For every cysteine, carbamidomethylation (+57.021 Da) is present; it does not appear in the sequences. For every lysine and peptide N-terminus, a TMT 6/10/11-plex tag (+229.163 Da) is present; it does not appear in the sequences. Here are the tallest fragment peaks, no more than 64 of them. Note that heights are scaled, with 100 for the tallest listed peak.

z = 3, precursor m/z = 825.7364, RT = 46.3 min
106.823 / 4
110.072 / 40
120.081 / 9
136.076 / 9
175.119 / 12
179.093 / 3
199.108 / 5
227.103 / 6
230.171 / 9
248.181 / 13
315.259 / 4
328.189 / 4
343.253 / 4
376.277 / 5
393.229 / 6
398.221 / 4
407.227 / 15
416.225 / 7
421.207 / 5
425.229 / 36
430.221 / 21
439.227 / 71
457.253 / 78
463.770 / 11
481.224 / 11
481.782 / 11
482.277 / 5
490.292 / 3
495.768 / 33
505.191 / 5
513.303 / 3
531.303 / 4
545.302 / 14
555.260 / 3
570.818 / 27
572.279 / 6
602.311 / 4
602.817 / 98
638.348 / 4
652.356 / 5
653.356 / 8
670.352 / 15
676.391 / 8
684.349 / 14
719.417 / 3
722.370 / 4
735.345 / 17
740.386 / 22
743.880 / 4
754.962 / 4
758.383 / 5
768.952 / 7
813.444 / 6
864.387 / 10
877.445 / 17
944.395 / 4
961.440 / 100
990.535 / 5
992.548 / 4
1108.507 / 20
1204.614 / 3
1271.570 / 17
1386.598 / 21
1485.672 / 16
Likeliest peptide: IM[+15.9949]YSHLVDYFPEYDGPQR
ID confidence: 99%
Other candidates: -
Mods: oxidation on M2; Explained intensity: 76%; Cleavages seen: 15 of 17; Measured neutral mass: 2474.187 Da; Residues the ladder does not order: G15-Q17
Assignments:
mz,ion
110.072,immonium H
120.081,immonium F
136.076,immonium Y
175.119,y1
199.108,internal PE-28
227.103,internal PE
230.171,whole tag
315.259,a1
328.189,internal LVD
343.253,b1
430.221,b5-18^2
439.227,b5^2
457.253,y4
481.224,y8^2
490.292,b2
495.768,b6^2
505.191,internal PEYD
545.302,b7^2
572.279,y5
602.817,b8^2
653.356,b3
676.391,b4-64
684.349,b9^2
722.370,b4-18
735.345,y6
740.386,b4
813.444,b5-64
864.387,y7
877.445,b5
961.440,y8
990.535,b6
1108.507,y9
1271.570,y10
1386.598,y11
1485.672,y12

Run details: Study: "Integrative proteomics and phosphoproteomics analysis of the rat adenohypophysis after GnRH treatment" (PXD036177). This sample is of Rattus norvegicus origin. The sample: material: adenohypophysis; multiplexed conditions: negative control and GnRH (gonadorelin) treated. Digestion enzyme: trypsin. Note that the data were acquired on Q Exactive HF with HCD fragmentation.